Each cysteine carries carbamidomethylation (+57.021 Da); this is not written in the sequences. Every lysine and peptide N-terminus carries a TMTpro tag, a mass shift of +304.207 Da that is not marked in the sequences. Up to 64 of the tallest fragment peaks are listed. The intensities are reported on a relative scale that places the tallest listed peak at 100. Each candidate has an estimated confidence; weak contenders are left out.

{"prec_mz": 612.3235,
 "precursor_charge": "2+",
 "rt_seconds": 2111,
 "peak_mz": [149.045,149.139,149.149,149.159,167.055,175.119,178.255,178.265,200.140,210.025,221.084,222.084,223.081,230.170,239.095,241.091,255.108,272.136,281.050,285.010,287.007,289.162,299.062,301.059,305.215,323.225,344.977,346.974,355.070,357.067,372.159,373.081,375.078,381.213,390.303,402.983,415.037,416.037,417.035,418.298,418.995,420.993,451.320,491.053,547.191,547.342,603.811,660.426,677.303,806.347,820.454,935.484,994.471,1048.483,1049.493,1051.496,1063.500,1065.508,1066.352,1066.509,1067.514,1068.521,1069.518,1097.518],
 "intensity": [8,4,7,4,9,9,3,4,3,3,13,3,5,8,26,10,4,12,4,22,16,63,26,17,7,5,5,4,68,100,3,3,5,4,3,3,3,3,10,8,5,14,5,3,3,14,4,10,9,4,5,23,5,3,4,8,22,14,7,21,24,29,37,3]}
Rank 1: LELCDNR
Assignment confidence: 99%
Alternatives: none close
Monoisotopic mass: 1222.6301 Da
Matched intensity: 22%
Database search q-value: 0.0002
Organism: Mus musculus
Order not fixed by the main ion series: none
Ions assigned: 175.119 (y1) | 272.136 (y2-NH3) | 289.162 (y2) | 305.215 (intact tag) | 390.303 (a1) | 418.298 (b1) | 547.191 (y4-NH3) | 547.342 (b2) | 603.811 (parent-NH3 2+) | 660.426 (b3) | 677.303 (y5) | 806.347 (y6) | 820.454 (b4) | 935.484 (b5)

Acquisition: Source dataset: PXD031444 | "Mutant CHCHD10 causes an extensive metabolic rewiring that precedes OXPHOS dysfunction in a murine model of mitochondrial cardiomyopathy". Source organism: Mus musculus. Sample details: material: heart. Digestion: trypsin. Spectra were acquired by HCD fragmentation; the instrument was Orbitrap Fusion Lumos.